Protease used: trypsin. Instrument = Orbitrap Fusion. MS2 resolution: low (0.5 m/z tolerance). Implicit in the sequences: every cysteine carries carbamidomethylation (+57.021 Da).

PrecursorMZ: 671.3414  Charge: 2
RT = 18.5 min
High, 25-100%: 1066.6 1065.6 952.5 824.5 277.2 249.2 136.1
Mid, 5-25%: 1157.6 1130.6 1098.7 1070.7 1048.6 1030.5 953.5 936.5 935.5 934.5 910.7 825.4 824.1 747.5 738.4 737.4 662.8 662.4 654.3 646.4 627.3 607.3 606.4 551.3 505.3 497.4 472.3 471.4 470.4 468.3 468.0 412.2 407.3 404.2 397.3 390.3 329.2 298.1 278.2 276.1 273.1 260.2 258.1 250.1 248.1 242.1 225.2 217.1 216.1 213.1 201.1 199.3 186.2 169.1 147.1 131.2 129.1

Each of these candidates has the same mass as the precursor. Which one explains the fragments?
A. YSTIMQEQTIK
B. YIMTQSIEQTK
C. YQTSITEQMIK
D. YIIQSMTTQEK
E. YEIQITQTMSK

D fits best.

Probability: 99%
Ion assignments: 249.2: a_2, 824.5: y_7, 1065.6: y_9, 277.2: b_2, 952.5: y_8, 935.5: y_8-NH3, 825.4: y_7 13C, 129.1: y_1-H2O, 737.4: y_6, 953.5: y_8 13C, 147.1: y_1, 505.3: y_4, 606.4: y_5, 1048.6: b_9-H2O or y_9-NH3, 936.5: y_8-NH3 13C, 934.5: y_8-H2O, 404.2: y_3, 738.4: y_6 13C, 390.3: b_3, 662.4: precursor-H2O++, 260.2: b_2-NH3, 607.3: y_5 13C, 276.1: y_2